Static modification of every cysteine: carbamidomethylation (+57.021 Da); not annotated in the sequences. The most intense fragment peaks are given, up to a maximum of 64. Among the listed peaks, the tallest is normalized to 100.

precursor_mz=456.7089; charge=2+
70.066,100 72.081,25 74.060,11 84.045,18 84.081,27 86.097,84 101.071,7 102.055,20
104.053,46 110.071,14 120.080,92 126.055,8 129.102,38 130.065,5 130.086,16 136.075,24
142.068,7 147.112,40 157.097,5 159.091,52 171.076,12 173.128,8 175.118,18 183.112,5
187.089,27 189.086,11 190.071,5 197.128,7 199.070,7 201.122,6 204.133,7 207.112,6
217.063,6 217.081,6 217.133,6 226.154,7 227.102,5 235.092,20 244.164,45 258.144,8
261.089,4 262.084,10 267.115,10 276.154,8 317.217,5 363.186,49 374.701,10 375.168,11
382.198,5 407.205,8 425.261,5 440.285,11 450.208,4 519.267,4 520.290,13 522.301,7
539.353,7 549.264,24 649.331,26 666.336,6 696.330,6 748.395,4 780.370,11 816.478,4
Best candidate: ESFWSEK [confident, 99%]
Intensity explained: 38%
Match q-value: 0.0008
Order not fixed by the main ion series: E1-S2
Identified fragments:
147.11 → y1
276.15 → y2
363.19 → y3
549.26 → y4
696.33 → y5
217.08 → b2
129.10 → y1-18
130.09 → y1-17
258.14 → y2-18
199.07 → b2-18
102.06 → a1
189.09 → a2
84.05 → imm. E-18
84.08 → imm. K-17
120.08 → imm. F
159.09 → imm. W

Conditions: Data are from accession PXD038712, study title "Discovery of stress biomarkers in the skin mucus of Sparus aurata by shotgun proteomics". The material is from Sparus aurata. Experimental condition: material: skin mucus; treatment: hypoxia. Proteins were cut into peptides with trypsin. Analysis was carried out on Q Exactive.